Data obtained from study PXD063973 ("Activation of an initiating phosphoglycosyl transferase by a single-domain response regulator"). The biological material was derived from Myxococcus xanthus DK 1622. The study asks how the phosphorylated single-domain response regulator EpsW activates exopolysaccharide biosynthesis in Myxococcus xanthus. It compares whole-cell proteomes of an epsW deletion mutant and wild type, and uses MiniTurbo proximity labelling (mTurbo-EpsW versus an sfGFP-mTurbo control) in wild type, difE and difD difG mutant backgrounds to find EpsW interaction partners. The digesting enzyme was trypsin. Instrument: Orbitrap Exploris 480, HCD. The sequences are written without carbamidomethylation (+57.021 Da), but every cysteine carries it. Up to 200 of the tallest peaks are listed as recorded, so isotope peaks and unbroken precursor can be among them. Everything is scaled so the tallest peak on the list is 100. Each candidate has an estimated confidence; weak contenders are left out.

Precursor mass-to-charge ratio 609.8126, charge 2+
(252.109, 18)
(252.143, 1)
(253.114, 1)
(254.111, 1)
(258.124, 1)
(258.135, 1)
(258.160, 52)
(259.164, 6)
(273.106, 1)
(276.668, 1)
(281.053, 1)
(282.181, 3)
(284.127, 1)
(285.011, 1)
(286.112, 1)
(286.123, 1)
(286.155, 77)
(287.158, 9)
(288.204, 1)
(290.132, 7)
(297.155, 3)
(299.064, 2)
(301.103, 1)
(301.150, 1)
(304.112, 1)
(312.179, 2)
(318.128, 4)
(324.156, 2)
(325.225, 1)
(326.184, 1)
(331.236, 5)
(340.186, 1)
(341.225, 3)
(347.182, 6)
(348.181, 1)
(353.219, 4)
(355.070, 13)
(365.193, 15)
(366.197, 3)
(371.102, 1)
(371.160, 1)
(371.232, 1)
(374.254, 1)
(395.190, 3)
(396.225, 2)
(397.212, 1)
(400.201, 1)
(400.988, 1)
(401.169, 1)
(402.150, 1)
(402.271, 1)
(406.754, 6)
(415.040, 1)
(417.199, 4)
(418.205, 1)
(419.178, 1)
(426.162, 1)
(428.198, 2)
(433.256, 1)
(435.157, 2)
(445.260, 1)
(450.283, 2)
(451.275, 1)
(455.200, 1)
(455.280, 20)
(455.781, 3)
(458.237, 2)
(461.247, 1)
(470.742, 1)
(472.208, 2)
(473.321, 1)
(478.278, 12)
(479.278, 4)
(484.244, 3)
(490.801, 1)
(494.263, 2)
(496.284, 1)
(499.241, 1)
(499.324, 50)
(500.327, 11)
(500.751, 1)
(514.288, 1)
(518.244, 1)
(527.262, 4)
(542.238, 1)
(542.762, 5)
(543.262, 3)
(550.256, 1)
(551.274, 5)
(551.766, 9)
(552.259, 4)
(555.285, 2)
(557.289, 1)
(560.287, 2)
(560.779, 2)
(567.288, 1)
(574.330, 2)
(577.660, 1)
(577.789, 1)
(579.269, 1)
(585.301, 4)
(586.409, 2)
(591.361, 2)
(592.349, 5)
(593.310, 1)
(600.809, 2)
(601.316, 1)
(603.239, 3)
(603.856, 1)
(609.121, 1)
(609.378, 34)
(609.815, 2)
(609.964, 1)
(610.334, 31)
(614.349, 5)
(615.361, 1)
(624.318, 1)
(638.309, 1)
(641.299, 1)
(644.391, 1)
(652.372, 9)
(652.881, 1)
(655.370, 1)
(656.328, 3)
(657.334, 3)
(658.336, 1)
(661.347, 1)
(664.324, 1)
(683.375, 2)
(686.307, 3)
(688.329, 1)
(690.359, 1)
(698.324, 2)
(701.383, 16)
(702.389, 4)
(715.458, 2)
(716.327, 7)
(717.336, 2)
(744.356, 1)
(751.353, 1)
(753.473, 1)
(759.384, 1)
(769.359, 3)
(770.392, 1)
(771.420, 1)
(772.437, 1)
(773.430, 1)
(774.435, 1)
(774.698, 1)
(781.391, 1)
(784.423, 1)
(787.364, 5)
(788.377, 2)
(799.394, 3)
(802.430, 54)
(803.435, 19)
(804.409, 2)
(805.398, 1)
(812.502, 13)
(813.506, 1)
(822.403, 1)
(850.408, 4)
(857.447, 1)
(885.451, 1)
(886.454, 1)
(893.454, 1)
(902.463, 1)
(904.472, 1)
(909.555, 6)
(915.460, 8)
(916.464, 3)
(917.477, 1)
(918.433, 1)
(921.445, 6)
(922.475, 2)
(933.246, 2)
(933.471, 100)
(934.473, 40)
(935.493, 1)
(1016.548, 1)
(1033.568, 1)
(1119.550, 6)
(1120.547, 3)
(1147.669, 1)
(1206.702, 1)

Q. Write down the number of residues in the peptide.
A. 11 residues in total.

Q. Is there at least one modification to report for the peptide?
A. Negative.

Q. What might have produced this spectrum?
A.
* VWMTSDPALAK	almost certain, 99%

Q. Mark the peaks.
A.
ion	m/z
a2	258.16
a2 isotope	259.16
internal PAL	282.18
b2	286.16
b2 isotope	287.16
internal WM-CO	290.13
internal TSD	304.11
internal WM	318.13
y3	331.24
internal PALA	353.22
internal TSDP	401.17
y4	402.27
b3	417.20
b3 isotope	418.21
internal WMT	419.18
internal MTSD	435.16
y9-H2O 2+	458.24
y5	499.32
y5 isotope	500.33
b4	518.24
y10-H2O 2+	551.27
y10-NH3 2+	551.77
prec-H2O 2+	600.81
prec-H2O 2+ isotope	601.32
prec 2+	609.82
y6	614.35
y7-H2O	683.38
y7	701.38
y7 isotope	702.39
y8-H2O	784.42
y8	802.43
y8 isotope	803.44
y9-H2O	915.46
y9-H2O isotope	916.46
y9	933.47
y9 isotope	934.47
y10	1119.55
y10 isotope	1120.55
Likely interfering peptide: VPAQMPPEAPPELVAKR, charge 3, m/z 610.67; its peaks: y3 374.25, b4 396.23, y4 473.32, b5 527.26, b6 624.32, y7 812.50, b8 850.41, y8 909.56, b9 921.45